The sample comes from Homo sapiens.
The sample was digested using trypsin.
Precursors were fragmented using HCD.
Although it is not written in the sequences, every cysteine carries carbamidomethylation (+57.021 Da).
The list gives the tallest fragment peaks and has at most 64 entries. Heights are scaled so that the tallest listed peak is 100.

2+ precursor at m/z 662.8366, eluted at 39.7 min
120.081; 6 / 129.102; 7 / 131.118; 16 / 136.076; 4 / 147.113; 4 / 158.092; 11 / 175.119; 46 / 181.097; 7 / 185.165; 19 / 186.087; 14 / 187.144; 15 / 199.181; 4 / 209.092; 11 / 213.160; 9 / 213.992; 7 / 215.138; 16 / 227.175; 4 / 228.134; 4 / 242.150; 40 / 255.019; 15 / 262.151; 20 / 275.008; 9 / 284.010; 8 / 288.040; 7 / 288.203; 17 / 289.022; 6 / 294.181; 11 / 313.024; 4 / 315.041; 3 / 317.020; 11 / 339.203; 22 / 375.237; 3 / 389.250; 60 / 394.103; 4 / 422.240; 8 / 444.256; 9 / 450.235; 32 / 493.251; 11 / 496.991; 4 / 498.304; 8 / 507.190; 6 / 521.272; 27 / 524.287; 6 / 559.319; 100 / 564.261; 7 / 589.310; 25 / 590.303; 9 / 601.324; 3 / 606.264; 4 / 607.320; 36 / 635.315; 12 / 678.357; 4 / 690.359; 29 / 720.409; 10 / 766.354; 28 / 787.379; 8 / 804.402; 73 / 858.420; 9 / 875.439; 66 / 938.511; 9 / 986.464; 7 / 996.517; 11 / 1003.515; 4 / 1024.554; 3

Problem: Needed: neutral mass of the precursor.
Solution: Multiplying (m/z − 1.00728) by 2 gives a neutral mass of 1323.659 Da.

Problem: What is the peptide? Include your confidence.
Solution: (-17.03)-QPLQANMPSISR
Certainty: 99%
Other possibilities: none found

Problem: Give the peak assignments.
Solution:
y5	559.319
y7	804.402
y8	875.439
y1	175.119
LQ internal	242.150
y11^2	607.320
b4	450.235
y6	690.359
b7	766.354
b5	521.272
PLQ internal	339.203
y2	262.151
AN internal	186.087
b6	635.315
a3	294.181
y1-17	158.092
b2	209.092
y9-18^2	493.251
y8-17	858.420
y4-18	444.256
y7-17	787.379
a4	422.240
y9-17	986.464
a2	181.097
y3	375.237